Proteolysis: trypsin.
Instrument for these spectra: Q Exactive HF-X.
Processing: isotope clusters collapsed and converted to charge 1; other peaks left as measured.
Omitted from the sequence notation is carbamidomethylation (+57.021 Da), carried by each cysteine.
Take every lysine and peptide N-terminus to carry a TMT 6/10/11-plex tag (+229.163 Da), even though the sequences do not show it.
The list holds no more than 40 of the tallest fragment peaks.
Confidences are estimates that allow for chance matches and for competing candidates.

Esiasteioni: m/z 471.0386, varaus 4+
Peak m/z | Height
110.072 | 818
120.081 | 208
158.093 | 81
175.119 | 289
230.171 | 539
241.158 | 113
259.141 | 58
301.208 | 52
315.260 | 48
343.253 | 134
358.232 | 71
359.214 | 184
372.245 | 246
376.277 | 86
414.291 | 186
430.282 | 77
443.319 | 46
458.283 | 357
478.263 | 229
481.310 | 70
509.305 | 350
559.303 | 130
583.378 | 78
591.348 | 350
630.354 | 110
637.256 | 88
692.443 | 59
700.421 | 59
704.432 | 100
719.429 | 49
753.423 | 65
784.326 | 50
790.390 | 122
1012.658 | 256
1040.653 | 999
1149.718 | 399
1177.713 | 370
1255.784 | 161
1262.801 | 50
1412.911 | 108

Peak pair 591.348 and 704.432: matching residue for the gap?
That is a gap of 113.084, so it matches leucine or isoleucine (L/I) (residue mass 113.084).

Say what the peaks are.
y1 = 175.119; y4 = 478.263; y5 = 591.348; y6 = 704.432; b1 = 359.214; b2 = 458.283; b6 = 1040.653; b7 = 1177.713; y1-NH3 = 158.093; y2-NH3 = 259.141; a6 = 1012.658; a7 = 1149.718; internal PAGK = 583.378; imm H = 110.072; whole tag = 230.171

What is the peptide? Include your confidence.
* EVPAGKHIITTTR: almost certain, 99%

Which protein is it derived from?
3'(2'),5'-bisphosphate nucleotidase 1 (BPNT1, O95861), residues 184 to 196.